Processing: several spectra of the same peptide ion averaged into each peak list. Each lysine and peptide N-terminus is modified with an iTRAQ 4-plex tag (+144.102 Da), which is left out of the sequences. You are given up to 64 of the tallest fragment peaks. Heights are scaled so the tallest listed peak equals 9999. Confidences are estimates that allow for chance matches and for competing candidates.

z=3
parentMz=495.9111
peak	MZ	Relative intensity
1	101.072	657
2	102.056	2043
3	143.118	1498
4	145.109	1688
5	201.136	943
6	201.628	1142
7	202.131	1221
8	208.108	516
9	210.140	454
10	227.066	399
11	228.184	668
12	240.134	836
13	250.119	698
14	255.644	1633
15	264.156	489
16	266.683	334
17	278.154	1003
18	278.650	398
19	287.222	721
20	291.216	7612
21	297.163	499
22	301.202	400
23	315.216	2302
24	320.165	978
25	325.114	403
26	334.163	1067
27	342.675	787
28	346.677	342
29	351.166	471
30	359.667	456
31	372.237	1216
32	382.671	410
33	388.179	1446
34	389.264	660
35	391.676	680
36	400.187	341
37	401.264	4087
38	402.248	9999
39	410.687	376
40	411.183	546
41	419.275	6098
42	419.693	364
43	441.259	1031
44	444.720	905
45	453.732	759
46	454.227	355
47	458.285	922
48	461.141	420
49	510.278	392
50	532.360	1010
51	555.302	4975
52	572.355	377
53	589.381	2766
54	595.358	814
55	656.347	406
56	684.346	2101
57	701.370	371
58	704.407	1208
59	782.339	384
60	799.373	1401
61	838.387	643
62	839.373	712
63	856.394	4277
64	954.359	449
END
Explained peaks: y1 +K = 291.22, y2 +Q = 419.28, y2 2+ = 210.14, y3 +L = 532.36, y3 2+ = 266.68, y4 +G = 589.38, y5 +D = 704.41, b1 +G = 202.13, b2 +L = 315.22, b3 +G = 372.24, y2-H2O = 401.26, y2-NH3 = 402.25, y2-NH3 2+ = 201.63, y4-NH3 = 572.36, b4-H3PO4 = 441.26, b5-H3PO4 = 555.30, b6-H3PO4 = 684.35, b7-H3PO4 = 799.37, b8-H3PO4 = 856.39, a2 = 287.22, imm Q = 101.07, imm E = 102.06, tag ion = 145.11
Candidates, best first:
1) GLGS[Phospho]NEDGLQK | 99%
Modified residues: phosphorylation on S4; Formula: C53[13C]6H101N16[15N]2O24P; Bonds covered: 8 of 10; Species: Mus musculus; Order not fixed by the main ion series: S4-E6

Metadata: Sampled organism(s): Mus musculus. The peptide ions were fragmented by HCD.